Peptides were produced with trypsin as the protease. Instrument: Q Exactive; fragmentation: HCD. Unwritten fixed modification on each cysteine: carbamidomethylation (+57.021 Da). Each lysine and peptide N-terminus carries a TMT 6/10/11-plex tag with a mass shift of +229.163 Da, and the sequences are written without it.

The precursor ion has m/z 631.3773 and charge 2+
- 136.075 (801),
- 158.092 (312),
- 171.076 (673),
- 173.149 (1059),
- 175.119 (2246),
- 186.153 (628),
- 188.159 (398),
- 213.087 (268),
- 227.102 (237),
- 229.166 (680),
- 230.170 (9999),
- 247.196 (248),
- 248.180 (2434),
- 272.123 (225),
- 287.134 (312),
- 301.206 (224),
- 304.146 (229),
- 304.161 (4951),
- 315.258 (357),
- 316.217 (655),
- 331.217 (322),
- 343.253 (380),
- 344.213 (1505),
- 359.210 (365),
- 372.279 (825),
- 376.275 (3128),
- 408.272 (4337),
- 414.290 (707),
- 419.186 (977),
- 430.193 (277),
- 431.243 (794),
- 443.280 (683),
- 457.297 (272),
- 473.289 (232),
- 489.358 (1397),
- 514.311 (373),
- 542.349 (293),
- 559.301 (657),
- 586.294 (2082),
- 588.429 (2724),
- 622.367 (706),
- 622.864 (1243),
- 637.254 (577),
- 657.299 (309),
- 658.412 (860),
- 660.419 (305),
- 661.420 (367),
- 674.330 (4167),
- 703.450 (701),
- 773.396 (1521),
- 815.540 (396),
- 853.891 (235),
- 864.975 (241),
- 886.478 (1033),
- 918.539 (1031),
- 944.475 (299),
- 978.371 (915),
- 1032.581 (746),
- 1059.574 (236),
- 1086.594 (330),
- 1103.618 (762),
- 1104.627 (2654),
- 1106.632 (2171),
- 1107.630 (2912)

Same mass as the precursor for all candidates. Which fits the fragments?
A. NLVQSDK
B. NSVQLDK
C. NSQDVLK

NSQDVLK, labeled C.

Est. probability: 99%
Fragment annotation: 230.170 tag ion; 316.217 a1; 344.213 b1; 376.275 y1; 430.193 internal-SQDV; 431.243 b2; 489.358 y2; 559.301 b3; 588.429 y3; 622.367 precursor-H2O 2+; 622.864 precursor-NH3 2+; 657.299 b4-NH3; 674.330 b4; 703.450 y4; 773.396 b5; 886.478 b6; 918.539 y6